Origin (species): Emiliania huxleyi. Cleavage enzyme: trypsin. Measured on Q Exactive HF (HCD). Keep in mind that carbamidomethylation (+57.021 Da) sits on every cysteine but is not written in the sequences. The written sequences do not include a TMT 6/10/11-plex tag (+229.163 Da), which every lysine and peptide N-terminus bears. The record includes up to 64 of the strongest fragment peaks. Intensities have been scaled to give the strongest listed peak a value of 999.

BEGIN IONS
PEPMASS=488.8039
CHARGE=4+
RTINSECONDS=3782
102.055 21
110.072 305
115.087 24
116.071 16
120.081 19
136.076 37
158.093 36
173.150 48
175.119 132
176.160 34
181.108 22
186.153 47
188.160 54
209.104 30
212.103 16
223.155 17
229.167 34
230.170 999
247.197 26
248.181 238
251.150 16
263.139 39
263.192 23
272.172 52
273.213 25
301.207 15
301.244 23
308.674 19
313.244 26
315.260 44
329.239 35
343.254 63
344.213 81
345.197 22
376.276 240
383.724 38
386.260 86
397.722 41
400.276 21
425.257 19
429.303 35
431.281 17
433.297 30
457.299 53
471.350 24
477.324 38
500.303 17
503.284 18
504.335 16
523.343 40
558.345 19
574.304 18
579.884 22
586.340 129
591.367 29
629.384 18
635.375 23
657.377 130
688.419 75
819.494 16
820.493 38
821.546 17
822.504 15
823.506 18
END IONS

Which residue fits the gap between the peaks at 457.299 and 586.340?
It works out to 129.041, which fits glutamate (E) (residue mass 129.043).

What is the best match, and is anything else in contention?
NIEAHLKPNTK [0.99]

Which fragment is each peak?
102.055 (immonium E); 110.072 (immonium H); 230.170 (whole tag); 344.213 (b1); 376.276 (y1); 397.722 (b5^2+); 429.303 (a2); 457.299 (b2); 477.324 (y2); 523.343 (y5^2+); 558.345 (a3); 579.884 (y6^2+); 586.340 (b3); 591.367 (y3); 629.384 (a4); 657.377 (b4); 688.419 (y4)

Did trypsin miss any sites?
It has none.